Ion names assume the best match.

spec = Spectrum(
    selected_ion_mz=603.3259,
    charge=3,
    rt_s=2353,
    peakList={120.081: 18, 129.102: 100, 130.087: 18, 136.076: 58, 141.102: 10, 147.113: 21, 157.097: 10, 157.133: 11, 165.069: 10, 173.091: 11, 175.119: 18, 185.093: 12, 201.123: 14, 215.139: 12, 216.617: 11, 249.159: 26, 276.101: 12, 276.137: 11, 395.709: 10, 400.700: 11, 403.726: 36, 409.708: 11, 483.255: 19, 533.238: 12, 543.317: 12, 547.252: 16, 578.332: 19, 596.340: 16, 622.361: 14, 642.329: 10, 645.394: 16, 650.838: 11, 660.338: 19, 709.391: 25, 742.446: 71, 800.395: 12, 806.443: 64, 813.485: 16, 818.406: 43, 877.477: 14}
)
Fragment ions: {"147.113": "y1", "622.361": "y5", "709.391": "y6", "806.443": "y7", "403.726": "y7++", "877.477": "y8", "276.101": "b2", "533.238": "b4", "818.406": "b7", "409.708": "b7++", "129.102": "y1-H2O", "130.087": "y1-NH3", "645.394": "y6-CH4SO", "742.446": "y7-CH4SO", "813.485": "y8-CH4SO", "800.395": "b7-H2O", "400.700": "b7-H2O++", "547.252": "internal PSSM[+15.9949]K", "660.338": "internal PSSM[+15.9949]KI"}
Peptide call: M[+15.9949]QKEITALAPSSM[+15.9949]KIK, 99%
Monoisotopic mass: 1806.9583 Da | Error: -1.4 ppm | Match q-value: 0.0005 | Order not shown by the fragments: M1-Q2, K3-E4, I5-A7, S12-I15

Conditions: Proteolytic enzyme: trypsin. Acquisition: HCD on Q Exactive.